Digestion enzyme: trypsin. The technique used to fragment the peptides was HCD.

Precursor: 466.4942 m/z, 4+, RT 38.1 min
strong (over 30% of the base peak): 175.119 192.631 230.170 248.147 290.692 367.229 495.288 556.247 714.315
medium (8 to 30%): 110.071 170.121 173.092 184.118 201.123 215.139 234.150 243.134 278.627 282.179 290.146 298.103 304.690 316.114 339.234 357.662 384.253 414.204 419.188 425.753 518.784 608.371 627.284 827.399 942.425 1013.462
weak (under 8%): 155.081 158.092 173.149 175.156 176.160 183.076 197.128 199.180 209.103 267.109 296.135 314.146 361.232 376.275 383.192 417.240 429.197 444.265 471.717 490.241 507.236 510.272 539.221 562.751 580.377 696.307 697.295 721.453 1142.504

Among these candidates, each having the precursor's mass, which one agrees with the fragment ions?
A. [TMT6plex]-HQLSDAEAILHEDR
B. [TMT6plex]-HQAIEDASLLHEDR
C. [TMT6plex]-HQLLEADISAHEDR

Final answer: C, [TMT6plex]-HQLLEADISAHEDR. The counts of b and y ions that match are 11 for A, 9 for B and 26 for C.

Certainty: 0.99
Ion assignments: 367.229 b1 | 495.288 b2 | 248.147 b2++ | 714.315 y6 | 175.119 y1 | 556.247 y4 | 230.170 tag ion | 627.284 y5 | 278.627 y4++ | 608.371 b3 | 419.188 y3 | 304.690 b3++ | 290.146 y2 | 357.662 y6++ | 243.134 internal LE | 298.103 internal EAD-H2O | 201.123 internal IS | 339.234 a1 | 215.139 internal LE-CO | 110.071 H immonium | 827.399 y7 | 316.114 internal EAD | 942.425 y8 | 184.118 b1++ | 1013.462 y9 | 425.753 b5++ | 414.204 y7++ | 518.784 b7++ | 361.232 b4++ | 510.272 b7-NH3++ | 314.146 y5++ | 507.236 y9++ | 471.717 y8++ | 429.197 internal LEAD | 267.109 internal HE | 580.377 a3 | 296.135 internal SAH | 209.103 internal AH | 696.307 y6-H2O | 539.221 y4-NH3 | 562.751 y10-H2O++ | 721.453 b4 | 158.092 y1-NH3 | 697.295 y6-NH3 | 417.240 b5-NH3++ | 1142.504 y10